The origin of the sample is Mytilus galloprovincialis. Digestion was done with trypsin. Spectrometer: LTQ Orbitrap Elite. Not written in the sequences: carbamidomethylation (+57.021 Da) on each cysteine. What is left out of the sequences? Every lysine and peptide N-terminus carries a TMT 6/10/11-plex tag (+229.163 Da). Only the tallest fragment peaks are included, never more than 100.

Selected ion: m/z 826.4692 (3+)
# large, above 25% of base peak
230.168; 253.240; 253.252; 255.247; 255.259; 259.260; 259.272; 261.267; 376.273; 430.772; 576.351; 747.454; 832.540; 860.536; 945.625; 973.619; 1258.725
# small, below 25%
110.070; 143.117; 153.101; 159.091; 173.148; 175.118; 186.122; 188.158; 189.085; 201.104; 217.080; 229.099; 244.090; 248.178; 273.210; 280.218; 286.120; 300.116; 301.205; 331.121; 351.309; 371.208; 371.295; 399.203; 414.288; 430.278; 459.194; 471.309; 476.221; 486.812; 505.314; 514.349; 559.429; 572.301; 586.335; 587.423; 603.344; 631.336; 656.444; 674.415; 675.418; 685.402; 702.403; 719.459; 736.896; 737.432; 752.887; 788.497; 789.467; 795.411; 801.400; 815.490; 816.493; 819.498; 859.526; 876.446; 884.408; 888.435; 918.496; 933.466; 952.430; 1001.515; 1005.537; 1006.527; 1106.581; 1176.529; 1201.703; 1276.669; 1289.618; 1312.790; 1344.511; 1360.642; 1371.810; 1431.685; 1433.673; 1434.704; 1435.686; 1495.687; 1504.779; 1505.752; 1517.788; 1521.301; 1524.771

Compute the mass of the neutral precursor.
2476.386 Da [(m/z − 1.00728) × 3].

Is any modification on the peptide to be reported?
No.

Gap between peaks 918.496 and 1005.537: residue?
The spacing of 87.041 matches serine (S), whose residue mass is 87.032.

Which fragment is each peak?
  376.273 y1
  505.314 y2
  576.351 y3
  675.418 y4
  789.467 y5
  918.496 y6
  1005.537 y7
  1106.581 y8
  1504.779 y12
  752.887 y12++
  587.423 b1
  747.454 b2
  860.536 b3
  430.772 b3++
  973.619 b4
  1201.703 b6
  1258.725 b7
  1371.810 b8
  559.429 a1
  719.459 a2
  832.540 a3
  945.625 a4
  189.085 int TS
  201.104 int PM-CO
  217.080 int SE
  229.099 int PM
  244.090 int EN
  286.120 int PMG
  331.121 int SEN
  399.203 int IPMG
  230.168 intact tag

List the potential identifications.
KCLIPMGITSENVAEK
Conf.: 0.99
Probable second peptide in the scan: ALGCM[+15.9949]SSLIWDR (2+), giving y1 175.118, b2 414.288, b3 471.309, y3 476.221, b4 631.336, y7 876.446, b7 952.430